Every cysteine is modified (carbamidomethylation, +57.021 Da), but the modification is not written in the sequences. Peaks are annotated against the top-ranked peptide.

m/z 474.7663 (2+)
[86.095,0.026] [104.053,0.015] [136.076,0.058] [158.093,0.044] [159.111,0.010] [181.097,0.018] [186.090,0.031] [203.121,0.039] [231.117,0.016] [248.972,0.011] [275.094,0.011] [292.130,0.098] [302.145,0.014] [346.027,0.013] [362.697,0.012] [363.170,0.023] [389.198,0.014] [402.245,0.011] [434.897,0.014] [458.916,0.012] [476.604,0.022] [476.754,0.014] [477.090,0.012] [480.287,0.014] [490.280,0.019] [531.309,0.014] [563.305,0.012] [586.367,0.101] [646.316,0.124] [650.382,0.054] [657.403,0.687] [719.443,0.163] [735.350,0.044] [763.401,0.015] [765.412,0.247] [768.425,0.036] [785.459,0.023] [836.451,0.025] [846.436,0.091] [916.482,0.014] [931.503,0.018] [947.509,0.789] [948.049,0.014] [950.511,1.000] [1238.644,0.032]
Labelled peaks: 86.095 (immonium L/I); 136.076 (immonium Y); 158.093 (y1-17); 292.130 (b2); 363.170 (b3); 402.245 (y3); 586.367 (y5); 657.403 (y6); 768.425 (y7-17); 785.459 (y7)
Potential peptides:
  YQALAVQR, fairly confident, 95%
PTMs: none
Elemental formula: C42H69N13O12
Precursor error: -0.9 ppm
Explained intensity: 27%
Bond coverage: 4 of 7
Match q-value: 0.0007
Observed mass: 947.518 Da
Order not fixed by the main ion series: L4-A5, V6-R8

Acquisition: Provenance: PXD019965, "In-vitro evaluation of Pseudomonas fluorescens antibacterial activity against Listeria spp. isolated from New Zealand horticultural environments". Organism: Pseudomonas fluorescens. Enzyme: trypsin. Note that the instrument was TripleTOF 6600.